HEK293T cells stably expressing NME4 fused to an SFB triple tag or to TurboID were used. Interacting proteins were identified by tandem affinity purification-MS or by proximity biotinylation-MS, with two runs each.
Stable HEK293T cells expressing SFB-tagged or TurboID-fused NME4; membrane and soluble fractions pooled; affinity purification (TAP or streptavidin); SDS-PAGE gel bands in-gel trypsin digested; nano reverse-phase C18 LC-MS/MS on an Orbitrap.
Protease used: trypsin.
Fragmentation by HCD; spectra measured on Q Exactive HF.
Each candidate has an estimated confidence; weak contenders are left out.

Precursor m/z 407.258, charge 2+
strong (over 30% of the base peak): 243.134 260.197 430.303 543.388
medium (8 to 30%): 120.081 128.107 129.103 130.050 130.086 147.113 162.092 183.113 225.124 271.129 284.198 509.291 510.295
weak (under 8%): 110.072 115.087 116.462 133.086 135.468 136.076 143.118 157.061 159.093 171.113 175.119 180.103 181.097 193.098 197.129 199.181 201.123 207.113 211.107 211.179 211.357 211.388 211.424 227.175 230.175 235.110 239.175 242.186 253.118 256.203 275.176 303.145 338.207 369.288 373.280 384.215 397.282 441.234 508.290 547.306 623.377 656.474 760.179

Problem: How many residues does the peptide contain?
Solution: Its length is 7 residues.

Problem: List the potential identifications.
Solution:
#1 [+42.0106]-DLLGIIK (prob. 85%)

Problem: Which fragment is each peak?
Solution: 147.113 is y1, 260.197 is y2, 373.280 is y3, 430.303 is y4, 543.388 is y5, 656.474 is y6, 271.129 is b2, 384.215 is b3, 441.234 is b4, 129.103 is y1-H2O, 130.086 is y1-NH3, 242.186 is y2-H2O, 253.118 is b2-H2O, 130.050 is a1, 243.134 is a2, 143.118 is LG-CO internal, 171.113 is LG internal, 199.181 is LL-CO internal, 227.175 is LL internal, 284.198 is LLG internal, 397.282 is LLGI internal

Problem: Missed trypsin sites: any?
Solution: No.